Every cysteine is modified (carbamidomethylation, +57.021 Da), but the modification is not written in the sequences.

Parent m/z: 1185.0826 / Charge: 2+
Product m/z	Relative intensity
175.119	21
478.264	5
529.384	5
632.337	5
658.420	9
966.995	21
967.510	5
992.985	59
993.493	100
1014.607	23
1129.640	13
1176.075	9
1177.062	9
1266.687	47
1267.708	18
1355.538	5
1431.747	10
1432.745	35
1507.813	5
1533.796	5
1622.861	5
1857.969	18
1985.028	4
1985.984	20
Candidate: YASDYFDQLHDWAVELIKR, very strong
Mods: none; Elemental formula: C110H157N27O32; Bonds covered: 9 of 18; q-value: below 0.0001; Taxon: Pseudomonas putida; Precursor neutral mass: 2368.151 Da; Stretches of unproven order: Y1-D4, Y5-F6, Q8-L9, W12-V14, L16-K18
Annotated peaks: y10 = 1266.687, y8 = 1014.607, y1 = 175.119, y15^2+ = 966.995, y9 = 1129.640, precursor-18^2+ = 1176.075, y5 = 658.420, b11 = 1355.538, y4 = 529.384, y13 = 1622.861, y12 = 1507.813

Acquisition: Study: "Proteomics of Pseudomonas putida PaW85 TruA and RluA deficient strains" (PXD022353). The biological material was derived from Pseudomonas putida KT2440. Sample conditions: strain: PaW85 (KT2440 isogenic); material: whole cells; genotype: wild type; medium: M9 glucose + casamino acids; time: mid-log phase. Proteins were digested with trypsin. The instrument in this experiment was LTQ Orbitrap XL.